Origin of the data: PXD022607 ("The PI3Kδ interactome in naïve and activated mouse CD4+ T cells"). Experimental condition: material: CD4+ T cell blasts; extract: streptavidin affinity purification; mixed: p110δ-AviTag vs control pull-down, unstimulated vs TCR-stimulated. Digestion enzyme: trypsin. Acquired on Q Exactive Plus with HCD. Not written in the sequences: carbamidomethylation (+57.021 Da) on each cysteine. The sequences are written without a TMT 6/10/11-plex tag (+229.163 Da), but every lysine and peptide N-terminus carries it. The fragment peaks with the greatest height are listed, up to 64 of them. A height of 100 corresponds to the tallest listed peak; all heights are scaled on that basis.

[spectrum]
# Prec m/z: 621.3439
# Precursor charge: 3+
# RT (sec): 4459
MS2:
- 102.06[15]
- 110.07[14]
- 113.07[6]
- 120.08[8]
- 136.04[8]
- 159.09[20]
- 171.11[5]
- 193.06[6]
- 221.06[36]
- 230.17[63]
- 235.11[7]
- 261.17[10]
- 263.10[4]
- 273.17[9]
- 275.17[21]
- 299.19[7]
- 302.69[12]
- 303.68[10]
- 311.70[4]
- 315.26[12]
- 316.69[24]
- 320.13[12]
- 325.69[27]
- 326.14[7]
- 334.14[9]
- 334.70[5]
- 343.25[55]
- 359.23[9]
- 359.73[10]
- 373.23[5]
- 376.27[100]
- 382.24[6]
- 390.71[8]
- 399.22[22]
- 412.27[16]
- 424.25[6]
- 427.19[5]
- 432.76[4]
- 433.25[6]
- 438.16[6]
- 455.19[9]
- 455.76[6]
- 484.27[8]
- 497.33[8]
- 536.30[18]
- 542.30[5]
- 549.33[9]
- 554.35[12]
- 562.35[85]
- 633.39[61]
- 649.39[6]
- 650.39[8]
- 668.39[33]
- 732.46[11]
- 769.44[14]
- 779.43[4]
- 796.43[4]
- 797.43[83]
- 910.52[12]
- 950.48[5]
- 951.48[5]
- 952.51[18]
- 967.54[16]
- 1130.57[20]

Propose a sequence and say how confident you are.
LPGGNEIGM[+31.9898]VAWK
Match probability: 0.90

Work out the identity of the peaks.
376.27 y1; 562.35 y2; 633.39 y3; 732.46 y4; 952.51 y6; 343.25 b1; 497.33 b3; 554.35 b4; 668.39 b5; 797.43 b6; 910.52 b7; 967.54 b8; 1130.57 b9; 273.17 y2-17^2; 650.39 b5-18; 779.43 b6-18; 315.26 a1; 769.44 a6; 171.11 int(IG); 193.06 int(GM[+31.9898]-28); 221.06 int(GM[+31.9898]); 235.11 int(M[+31.9898]V-28); 263.10 int(M[+31.9898]V); 320.13 int(GM[+31.9898]V); 326.14 int(PGGN); 334.14 int(IGM[+31.9898]); 455.19 int(PGGNE); 102.06 immonium E; 159.09 immonium W; 230.17 whole tag

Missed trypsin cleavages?
No missed cleavages.

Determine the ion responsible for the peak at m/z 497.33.
It is b3 at m/z 497.33: the first 3 residues (LPG), charge 1+.

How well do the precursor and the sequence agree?
The expected m/z is 621.3464, making the error -4.0 ppm.